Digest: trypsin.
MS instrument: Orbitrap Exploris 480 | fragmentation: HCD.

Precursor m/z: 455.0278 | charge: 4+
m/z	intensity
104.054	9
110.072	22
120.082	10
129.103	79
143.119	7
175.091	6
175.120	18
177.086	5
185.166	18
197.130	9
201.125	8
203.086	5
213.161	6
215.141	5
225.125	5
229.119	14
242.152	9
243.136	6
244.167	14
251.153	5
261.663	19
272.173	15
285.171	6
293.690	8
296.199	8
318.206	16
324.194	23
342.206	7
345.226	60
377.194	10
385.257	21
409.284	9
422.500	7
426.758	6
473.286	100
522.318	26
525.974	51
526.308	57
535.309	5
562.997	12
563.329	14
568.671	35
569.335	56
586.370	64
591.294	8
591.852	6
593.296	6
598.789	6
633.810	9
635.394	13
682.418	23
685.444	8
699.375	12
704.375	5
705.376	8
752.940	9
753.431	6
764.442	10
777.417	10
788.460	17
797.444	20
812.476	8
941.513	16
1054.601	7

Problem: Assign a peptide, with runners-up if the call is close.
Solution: IKASLRDGVLELHLPR [almost certain]

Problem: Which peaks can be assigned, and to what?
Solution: y1 at 175.120; y2 at 272.173; y3 at 385.257; y4 at 522.318; y4++ at 261.663; y5 at 635.394; y5++ at 318.206; y6 at 764.442; y12+++ at 473.286; y13++ at 752.940; y14++ at 788.460; y14+++ at 525.974; y15+++ at 568.671; y15++++ at 426.758; b11++ at 591.852; b3-NH3 at 296.199; VLE-H2O internal at 324.194; VLE internal at 342.206; imm. H at 110.072; y14+++ 13C at 526.308